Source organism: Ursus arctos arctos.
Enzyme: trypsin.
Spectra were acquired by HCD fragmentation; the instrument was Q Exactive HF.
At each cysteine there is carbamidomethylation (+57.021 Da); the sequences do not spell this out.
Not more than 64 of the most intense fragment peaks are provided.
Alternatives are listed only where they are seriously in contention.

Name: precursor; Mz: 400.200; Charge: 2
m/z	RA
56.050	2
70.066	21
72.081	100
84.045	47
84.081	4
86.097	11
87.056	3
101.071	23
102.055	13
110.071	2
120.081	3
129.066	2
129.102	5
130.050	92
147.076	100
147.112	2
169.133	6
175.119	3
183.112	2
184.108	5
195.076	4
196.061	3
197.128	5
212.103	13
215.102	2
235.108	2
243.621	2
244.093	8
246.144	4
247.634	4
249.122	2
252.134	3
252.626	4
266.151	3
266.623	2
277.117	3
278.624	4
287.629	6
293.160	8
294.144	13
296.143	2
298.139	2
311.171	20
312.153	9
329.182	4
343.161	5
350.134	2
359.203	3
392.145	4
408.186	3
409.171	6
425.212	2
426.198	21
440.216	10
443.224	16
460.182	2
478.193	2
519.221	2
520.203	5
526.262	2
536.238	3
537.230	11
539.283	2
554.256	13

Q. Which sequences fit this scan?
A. NPVDQVQ
Match confidence: 95%

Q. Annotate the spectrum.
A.
* 70.07 = imm P
* 72.08 = imm V
* 84.05 = imm Q-NH3
* 87.06 = a1
* 101.07 = imm Q
* 129.07 = y1-H2O
* 130.05 = y1-NH3
* 147.08 = y1
* 169.13 = PV-CO internal
* 184.11 = a2
* 195.08 = b2-NH3
* 197.13 = PV internal
* 212.10 = b2
* 215.10 = VD internal
* 244.09 = DQ internal
* 246.14 = y2
* 293.16 = b3-H2O
* 294.14 = b3-NH3
* 311.17 = b3
* 312.15 = PVD internal
* 343.16 = VDQ internal
* 408.19 = b4-H2O
* 409.17 = b4-NH3
* 426.20 = b4
* 440.22 = PVDQ internal
* 526.26 = a5
* 537.23 = b5-NH3
* 539.28 = PVDQV internal
* 554.26 = b5